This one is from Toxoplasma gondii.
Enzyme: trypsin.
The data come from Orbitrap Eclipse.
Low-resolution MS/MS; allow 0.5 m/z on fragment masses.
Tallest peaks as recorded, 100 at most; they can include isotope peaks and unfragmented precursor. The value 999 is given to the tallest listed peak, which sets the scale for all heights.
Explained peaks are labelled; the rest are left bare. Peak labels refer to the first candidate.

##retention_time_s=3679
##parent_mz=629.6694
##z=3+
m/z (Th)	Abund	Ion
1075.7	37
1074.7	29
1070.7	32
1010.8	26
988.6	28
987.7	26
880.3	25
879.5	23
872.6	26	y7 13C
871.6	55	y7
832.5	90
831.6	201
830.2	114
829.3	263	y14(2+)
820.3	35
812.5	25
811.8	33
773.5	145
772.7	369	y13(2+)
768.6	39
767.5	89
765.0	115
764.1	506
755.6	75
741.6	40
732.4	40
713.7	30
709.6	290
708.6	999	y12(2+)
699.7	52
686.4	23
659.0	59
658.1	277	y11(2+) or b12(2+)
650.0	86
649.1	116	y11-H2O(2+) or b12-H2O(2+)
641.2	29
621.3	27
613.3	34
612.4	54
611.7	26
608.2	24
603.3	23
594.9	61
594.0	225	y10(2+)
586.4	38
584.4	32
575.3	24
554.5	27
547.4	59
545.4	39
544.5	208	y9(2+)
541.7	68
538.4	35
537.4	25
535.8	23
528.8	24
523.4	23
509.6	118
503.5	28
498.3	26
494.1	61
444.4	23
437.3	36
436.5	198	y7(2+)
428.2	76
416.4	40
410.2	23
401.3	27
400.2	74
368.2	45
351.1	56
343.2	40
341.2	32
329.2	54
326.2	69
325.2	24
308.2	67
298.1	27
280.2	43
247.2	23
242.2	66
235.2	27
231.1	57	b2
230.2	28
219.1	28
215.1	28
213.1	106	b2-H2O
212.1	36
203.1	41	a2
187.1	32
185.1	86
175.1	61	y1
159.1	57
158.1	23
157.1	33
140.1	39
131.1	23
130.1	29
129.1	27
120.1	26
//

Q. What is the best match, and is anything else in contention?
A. ETLQTQVTDLQGELRR, firm, 99%

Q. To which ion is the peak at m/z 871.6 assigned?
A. At m/z 871.6: y7, corresponding to the last 7 residues (LQGELRR), charge 1+.